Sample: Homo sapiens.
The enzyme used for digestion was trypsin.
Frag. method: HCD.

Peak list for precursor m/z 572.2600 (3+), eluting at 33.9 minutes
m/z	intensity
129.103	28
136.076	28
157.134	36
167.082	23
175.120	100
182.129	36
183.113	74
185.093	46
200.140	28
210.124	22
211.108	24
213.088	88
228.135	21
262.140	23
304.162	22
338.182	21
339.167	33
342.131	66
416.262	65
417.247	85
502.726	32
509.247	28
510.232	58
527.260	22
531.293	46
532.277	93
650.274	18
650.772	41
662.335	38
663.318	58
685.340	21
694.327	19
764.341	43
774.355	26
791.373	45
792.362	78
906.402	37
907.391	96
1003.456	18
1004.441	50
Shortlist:
- QVQNGPSPDEMDIQ[Deamidated]R - 90%
PTMs: deamidation on Q14
Formula: C69H111N21O28S
Precursor error: -2.7 ppm
Bonds covered: 10 of 14
Protein match: Ena/VASP-like protein (EVL, Q9UI08)
Residues: 124-138
Species: Homo sapiens
Precursor neutral mass: 1713.758 Da
Order not shown by the fragments: Q1-V2, Q3-G5, P6-S7
Fragment assignments: 167.082 int(PS-H2O), 175.120 y1, 185.093 int(PS), 200.140 a2, 210.124 b2-H2O, 211.108 b2-NH3, 213.088 int(PD), 228.135 b2, 304.162 y2, 338.182 b3-H2O, 339.167 b3-NH3, 342.131 int(PDE), 417.247 y3, 502.726 y8++, 509.247 b5-H2O, 510.232 b5-NH3, 527.260 b5, 532.277 y4, 663.318 y5, 694.327 b7-NH3, 774.355 y6-H2O, 791.373 b8-NH3, 792.362 y6, 906.402 b9-NH3, 907.391 y7, 1004.441 y8